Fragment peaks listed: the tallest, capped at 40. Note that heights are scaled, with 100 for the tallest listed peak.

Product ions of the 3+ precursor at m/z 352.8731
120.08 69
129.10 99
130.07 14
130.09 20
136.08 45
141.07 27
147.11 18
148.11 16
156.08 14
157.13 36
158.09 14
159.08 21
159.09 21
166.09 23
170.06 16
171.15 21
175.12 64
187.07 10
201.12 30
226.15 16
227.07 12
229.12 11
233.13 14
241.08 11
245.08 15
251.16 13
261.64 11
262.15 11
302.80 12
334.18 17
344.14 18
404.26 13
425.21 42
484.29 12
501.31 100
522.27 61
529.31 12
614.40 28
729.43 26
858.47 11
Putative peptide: VVEDLPKTR
Posterior probability: 99%
Other possibilities: none close
PTMs: none
Theoretical neutral mass: 1055.5975 Da
Mass error: -0.0 ppm
Specificity: one end was not made by the enzyme
Labelled peaks: y4 501.31 | y1 175.12 | y5 614.40 | y6 729.43 | a2 171.15 | internal-VED 344.14 | y1-NH3 158.09 | y4²⁺ 251.16 | y3 404.26 | y4-NH3 484.29 | y7 858.47

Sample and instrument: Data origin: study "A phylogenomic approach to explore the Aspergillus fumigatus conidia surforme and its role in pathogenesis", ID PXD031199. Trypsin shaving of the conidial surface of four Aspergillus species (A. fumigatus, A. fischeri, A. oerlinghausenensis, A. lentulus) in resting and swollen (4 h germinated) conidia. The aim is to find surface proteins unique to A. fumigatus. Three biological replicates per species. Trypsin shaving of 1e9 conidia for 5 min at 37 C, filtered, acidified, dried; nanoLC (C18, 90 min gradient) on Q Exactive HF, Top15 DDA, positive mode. Sample conditions: material: conidial surface peptides (trypsin shaving); medium: potato dextrose agar. The enzyme used for digestion was trypsin. Instrument = Q Exactive HF.